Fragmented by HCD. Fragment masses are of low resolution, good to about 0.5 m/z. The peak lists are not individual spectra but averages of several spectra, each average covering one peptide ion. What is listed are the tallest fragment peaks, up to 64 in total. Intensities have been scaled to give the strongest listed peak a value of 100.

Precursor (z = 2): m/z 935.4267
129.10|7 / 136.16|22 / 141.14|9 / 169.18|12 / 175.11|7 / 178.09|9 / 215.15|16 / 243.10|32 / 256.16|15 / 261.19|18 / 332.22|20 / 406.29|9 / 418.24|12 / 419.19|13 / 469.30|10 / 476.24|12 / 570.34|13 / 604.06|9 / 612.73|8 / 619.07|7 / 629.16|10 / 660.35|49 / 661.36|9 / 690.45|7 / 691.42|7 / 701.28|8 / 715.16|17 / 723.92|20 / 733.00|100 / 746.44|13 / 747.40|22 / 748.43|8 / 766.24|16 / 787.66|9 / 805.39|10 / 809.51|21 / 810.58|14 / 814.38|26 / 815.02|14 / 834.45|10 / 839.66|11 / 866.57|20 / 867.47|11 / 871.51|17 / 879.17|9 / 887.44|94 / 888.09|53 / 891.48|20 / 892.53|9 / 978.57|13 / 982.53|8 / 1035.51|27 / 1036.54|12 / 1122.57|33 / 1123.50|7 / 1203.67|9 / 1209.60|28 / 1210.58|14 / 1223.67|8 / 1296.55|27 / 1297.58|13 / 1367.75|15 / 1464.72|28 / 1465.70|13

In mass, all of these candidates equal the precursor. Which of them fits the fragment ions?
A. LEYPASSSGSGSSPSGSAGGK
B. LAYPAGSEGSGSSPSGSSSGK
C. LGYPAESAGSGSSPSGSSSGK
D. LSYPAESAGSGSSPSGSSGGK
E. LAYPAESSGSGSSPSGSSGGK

A

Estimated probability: 0.99
Fragment assignments:
733.00 y18^2
660.35 y8
1122.57 y14
243.10 b2
1464.72 y18
1209.60 y15
1296.55 y16
1035.51 y13
814.38 y19^2
747.40 y9
136.16 Imm-Y
332.22 y4
891.48 y11
261.19 y3
215.15 a2
1367.75 y17
1210.58 b13
1297.58 y16+i
1465.70 y18+i
978.57 y12
419.19 y5
476.24 y6
834.45 y10
661.36 b6
406.29 b3
879.17 y20^2
748.43 b7
129.10 y1-H2O
1123.50 b12